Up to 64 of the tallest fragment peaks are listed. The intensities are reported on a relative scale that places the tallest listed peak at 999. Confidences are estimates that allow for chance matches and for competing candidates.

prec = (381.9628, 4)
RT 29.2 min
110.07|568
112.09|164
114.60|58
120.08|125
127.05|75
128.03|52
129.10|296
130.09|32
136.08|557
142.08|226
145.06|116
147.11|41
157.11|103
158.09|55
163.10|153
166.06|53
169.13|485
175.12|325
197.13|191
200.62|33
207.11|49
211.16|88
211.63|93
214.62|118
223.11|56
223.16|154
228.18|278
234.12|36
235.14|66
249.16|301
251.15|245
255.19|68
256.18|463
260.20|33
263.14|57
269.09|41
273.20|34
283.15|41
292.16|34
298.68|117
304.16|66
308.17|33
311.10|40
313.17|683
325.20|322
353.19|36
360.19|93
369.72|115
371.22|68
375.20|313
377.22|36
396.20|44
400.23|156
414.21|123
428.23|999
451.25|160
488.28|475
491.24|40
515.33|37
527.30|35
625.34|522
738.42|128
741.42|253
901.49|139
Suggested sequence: RVD[Carbamidomethyl]PVYIHLAER (confidence 0.60); else [Carbamidomethyl]-RVDPVYIHLAER (confidence 0.30)
Protein: Acetyl-CoA carboxylase 1 (ACACA, Q13085); Precursor neutral mass: 1523.822 Da
Labelled peaks for the first candidate: 175.12 = y1, 304.16 = y2, 375.20 = y3, 488.28 = y4, 625.34 = y5, 313.17 = y5 2+, 738.42 = y6, 369.72 = y6 2+, 901.49 = y7, 451.25 = y7 2+, 256.18 = b2, 428.23 = b3, 214.62 = b3 2+, 263.14 = b4 2+, 157.11 = y1-H2O, 158.09 = y1-NH3, 228.18 = a2, 400.23 = a3, 169.13 = internal PV-CO, 197.13 = internal PV, 223.16 = internal IH-CO, 251.15 = internal IH, 360.19 = internal PVY, 414.21 = internal YIH, 527.30 = internal YIHL, 110.07 = Imm-H, 112.09 = Imm-R-NH3, 136.08 = Imm-Y

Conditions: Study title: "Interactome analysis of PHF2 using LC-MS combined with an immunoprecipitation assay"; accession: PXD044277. Organism: Homo sapiens. Recorded for this sample: strain: HepG2; material: cells; genotype: overexpression of Flag/SBP-tagged PHF2; extract: streptavidin affinity pull-down; treatment: bait: Flag/SBP-PHF2. Protease for the digest: trypsin. Peptides were fragmented with HCD and the spectra were recorded on Q Exactive.